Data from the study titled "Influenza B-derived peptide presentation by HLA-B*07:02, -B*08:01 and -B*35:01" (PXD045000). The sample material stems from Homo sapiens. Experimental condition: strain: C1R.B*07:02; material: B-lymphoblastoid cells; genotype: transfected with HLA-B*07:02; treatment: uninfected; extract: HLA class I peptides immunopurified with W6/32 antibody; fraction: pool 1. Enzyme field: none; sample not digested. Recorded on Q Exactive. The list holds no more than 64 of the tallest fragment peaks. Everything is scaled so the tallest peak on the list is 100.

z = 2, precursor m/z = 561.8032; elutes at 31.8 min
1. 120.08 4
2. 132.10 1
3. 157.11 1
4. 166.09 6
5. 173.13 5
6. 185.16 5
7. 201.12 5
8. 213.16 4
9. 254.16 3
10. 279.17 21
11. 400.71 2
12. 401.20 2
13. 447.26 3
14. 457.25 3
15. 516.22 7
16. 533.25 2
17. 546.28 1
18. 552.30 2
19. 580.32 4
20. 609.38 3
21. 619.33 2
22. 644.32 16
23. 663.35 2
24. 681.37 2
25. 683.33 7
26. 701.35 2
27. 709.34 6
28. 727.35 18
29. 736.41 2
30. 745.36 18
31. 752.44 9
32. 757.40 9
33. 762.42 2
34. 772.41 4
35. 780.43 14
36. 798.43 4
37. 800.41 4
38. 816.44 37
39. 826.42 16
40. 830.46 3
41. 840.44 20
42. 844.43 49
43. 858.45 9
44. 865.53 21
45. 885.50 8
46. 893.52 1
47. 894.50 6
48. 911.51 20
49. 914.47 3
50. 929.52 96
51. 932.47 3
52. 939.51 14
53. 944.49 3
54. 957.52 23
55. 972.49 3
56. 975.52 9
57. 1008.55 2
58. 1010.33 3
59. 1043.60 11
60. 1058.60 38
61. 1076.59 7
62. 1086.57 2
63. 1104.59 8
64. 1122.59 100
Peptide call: RPM[Oxidation]DKTVLF (confidence 99%)
Formula: C50H83N13O14S; Intensity explained: 63%; Protein: Outer kinetochore KNL1 complex subunit KNL1 (KNL1, Q8NG31); Position in protein: 1175-1183; Observed mass: 1121.592 Da
Peak annotations: 120.08 imm. F, 166.09 y1, 254.16 b2, 279.17 y2, 516.22 b4, 580.32 b5-64, 644.32 b5, 681.37 b6-64, 727.35 b6-18, 745.36 b6, 780.43 b7-64, 816.44 a7, 826.42 b7-18, 844.43 b7, 893.52 b8-64, 929.52 a8, 939.51 b8-18, 957.52 b8, 1122.59 prec